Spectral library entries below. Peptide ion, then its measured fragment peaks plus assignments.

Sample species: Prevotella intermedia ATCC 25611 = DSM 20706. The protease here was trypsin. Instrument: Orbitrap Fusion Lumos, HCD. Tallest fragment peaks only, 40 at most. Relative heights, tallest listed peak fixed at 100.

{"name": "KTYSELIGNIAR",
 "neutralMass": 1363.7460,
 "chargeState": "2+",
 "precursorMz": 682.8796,
 "data": [[110.071, 40], [120.080, 9], [129.102, 83], [130.086, 9], [133.043, 14], [136.075, 14, "imm(Y)"], [147.113, 18], [159.091, 11], [175.119, 22, "y(1)"], [178.243, 14], [204.134, 11], [210.025, 23], [212.139, 9, "b(2)-H2O"], [215.139, 9], [230.150, 11, "b(2)"], [246.127, 75], [274.122, 24], [305.182, 16], [434.153, 13], [530.305, 54, "y(5)"], [612.264, 8], [643.389, 42, "y(6)"], [654.796, 11], [673.875, 23, "precursor-H2O^2+"], [674.373, 24, "precursor-NH3^2+"], [722.372, 10, "b(6)"], [756.473, 37, "y(7)"], [829.404, 42], [885.516, 29, "y(8)"], [906.431, 25], [930.453, 16], [947.494, 14], [972.548, 58, "y(9)"], [1060.576, 10], [1090.485, 17], [1105.467, 10], [1135.610, 100, "y(10)"], [1218.646, 15, "y(11)-H2O"], [1236.657, 79, "y(11)"], [1246.639, 9]]}
Confidence in the match: 99%

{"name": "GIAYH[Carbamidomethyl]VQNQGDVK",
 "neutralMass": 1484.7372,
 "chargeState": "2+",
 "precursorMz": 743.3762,
 "data": [[107.756, 15], [110.071, 23, "imm(H)"], [111.718, 16], [120.913, 18], [129.102, 64, "y(1)-H2O"], [130.086, 26, "y(1)-NH3"], [136.076, 52, "imm(Y)"], [139.510, 18], [143.118, 41, "a(2)"], [147.113, 65, "y(1)"], [157.247, 22], [164.722, 23], [167.093, 31], [170.503, 21], [171.113, 33, "b(2)"], [178.240, 95], [203.764, 25], [214.109, 24], [222.439, 22], [242.150, 39, "b(3)"], [246.182, 100, "y(2)"], [249.161, 27], [274.878, 23], [328.114, 34], [330.643, 26], [362.682, 31], [368.288, 26], [541.273, 50, "y(9)^2+"], [599.293, 44, "b(5)"], [622.803, 43, "y(10)^2+"], [698.364, 60, "b(6)"], [734.870, 42], [788.384, 34, "y(7)"], [836.369, 42], [887.459, 80, "y(8)"], [935.206, 35], [975.935, 55], [1208.519, 34], [1240.570, 74, "b(11)"], [1414.344, 30]]}
Confidence in the match: 90%

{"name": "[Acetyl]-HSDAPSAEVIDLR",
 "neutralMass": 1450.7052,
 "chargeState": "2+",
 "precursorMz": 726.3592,
 "data": [[110.071, 9, "imm(H)"], [129.102, 9], [136.076, 9], [147.113, 10], [152.082, 70, "a(1)"], [175.119, 16, "y(1)"], [177.077, 6], [178.243, 7], [180.077, 11, "b(1)"], [196.144, 9], [231.098, 8], [241.082, 8], [249.098, 13, "b(2)-H2O"], [267.109, 14, "b(2)"], [288.203, 100, "y(2)"], [339.166, 8], [364.125, 17, "b(3)-H2O"], [382.136, 27, "b(3)"], [420.209, 6], [424.147, 9], [435.162, 15, "b(4)-H2O"], [453.173, 19, "b(4)"], [615.382, 6, "y(5)"], [684.340, 7], [708.850, 10], [717.353, 34, "precursor-H2O^2+"], [717.856, 59, "precursor-H2O^2+ iso1"], [728.361, 7], [783.401, 10], [837.336, 6, "b(8)"], [847.401, 15], [902.491, 8, "y(8)"], [999.546, 58, "y(9)"], [1070.582, 29, "y(10)"], [1146.507, 11, "b(11)-H2O"], [1147.509, 11, "b(11)-H2O iso1"], [1164.515, 14, "b(11)"], [1185.608, 32, "y(11)"], [1272.639, 26, "y(12)"], [1273.643, 33, "y(12) iso1"]]}
Confidence in the match: 85%

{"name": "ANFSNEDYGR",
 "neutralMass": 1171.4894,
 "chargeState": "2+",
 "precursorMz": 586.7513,
 "data": [[86.096, 20], [110.071, 23], [120.081, 42, "imm(F)"], [129.102, 27], [130.086, 8], [136.075, 21, "imm(Y)"], [141.066, 17], [147.113, 15], [158.092, 12, "a(2)"], [169.061, 22, "b(2)-NH3"], [175.119, 27, "y(1)"], [178.240, 13], [185.165, 9], [186.087, 63, "b(2)"], [234.124, 10], [237.134, 8], [249.160, 39], [267.110, 8], [277.155, 28], [288.134, 10], [333.156, 11, "b(3)"], [375.166, 8], [395.204, 40, "y(3)"], [399.199, 67], [448.733, 28], [510.232, 24, "y(4)"], [530.264, 14], [531.289, 24], [572.342, 11], [639.274, 16, "y(5)"], [660.331, 48], [736.290, 12, "y(6)-NH3"], [753.316, 52, "y(6)"], [797.390, 50], [840.349, 100, "y(7)"], [896.456, 30], [916.474, 8], [987.416, 56, "y(8)"], [1059.534, 8], [1112.431, 10]]}
Confidence in the match: 99%